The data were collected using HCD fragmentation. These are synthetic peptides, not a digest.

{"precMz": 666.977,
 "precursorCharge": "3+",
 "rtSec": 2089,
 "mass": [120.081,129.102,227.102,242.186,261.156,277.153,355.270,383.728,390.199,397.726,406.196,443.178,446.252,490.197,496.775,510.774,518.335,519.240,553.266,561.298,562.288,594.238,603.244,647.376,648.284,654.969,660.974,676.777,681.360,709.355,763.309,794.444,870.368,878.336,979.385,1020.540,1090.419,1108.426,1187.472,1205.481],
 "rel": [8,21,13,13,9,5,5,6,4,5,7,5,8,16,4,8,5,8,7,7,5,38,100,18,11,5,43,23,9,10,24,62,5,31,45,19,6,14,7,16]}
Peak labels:
mz,ion
261.156,y2 +NK
390.199,y3 +E
519.240,y4 +E
648.284,y5 +E
763.309,y6 +D
878.336,y7 +D
979.385,y8 +T
490.197,y8++
1108.426,y9 +E
1205.481,y10 +P
603.244,y10++
676.777,y11++ +F
242.186,b2 +IK
355.270,b3 +I
518.335,b4 +Y
647.376,b5 +E
794.444,b6 +F
397.726,b6++
446.252,b7++ +P
1020.540,b8 +E
510.774,b8++
561.298,b9++ +T
129.102,y1-H2O
1090.419,y9-H2O
1187.472,y10-H2O
594.238,y10-H2O++
870.368,y14-H2O++
660.974,parent-H2O+++
227.102,int(PE)
277.153,int(IY)
406.196,int(IYE)
443.178,int(PETD)
553.266,int(IYEF)
120.081,imm. F
Sequences that fit: {"IKIYEFPETDDEEENK": "99%"}
Intensity explained: 94%
Bond coverage: 13 of 15